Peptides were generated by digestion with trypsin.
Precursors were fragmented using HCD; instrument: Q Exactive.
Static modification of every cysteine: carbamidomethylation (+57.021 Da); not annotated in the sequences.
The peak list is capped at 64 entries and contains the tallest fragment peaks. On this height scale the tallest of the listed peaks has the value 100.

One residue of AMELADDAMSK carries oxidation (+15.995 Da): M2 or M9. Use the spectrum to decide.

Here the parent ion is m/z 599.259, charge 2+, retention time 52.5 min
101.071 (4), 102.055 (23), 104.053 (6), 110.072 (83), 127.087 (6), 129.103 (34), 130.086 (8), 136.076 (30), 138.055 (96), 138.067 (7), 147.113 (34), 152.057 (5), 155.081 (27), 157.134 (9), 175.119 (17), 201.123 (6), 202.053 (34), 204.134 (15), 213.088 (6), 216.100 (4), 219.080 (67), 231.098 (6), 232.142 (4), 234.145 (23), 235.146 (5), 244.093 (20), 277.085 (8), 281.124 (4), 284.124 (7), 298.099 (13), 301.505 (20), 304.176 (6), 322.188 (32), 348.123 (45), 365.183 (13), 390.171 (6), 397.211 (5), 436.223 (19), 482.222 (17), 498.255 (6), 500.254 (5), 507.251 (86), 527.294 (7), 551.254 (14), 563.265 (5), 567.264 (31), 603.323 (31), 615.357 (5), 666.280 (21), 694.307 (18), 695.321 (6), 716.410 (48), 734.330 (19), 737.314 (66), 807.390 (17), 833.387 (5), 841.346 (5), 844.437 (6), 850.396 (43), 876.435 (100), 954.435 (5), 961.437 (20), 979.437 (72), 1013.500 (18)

When tested against b2 at 219.080, y7 at 737.314 and y9 at 979.437, the placement at M2 holds and the placement at M9 does not. Site: M2. Peptide: AM[Oxidation]ELADDAMSK.

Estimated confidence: very strong
Assignments:
147.113: y1
234.145: y2
365.183: y3
436.223: y4
551.254: y5
666.280: y6
737.314: y7
850.396: y8
979.437: y9
219.080: b2
348.123: b3
129.103: y1-H2O
130.086: y1-NH3
961.437: y9-H2O
155.081: b2-CH4SO
284.124: b3-CH4SO
397.211: b4-CH4SO
567.264: parent-CH4SO^2
390.171: internal-M[Oxidation]EL
102.055: immonium E
104.053: immonium M
235.146: y2 13C
Looks chimeric with: GDAM[Oxidation]IMEETGK (2+), giving y2 204.134, b3 244.093, y5 563.265, y6 694.307, y7 807.390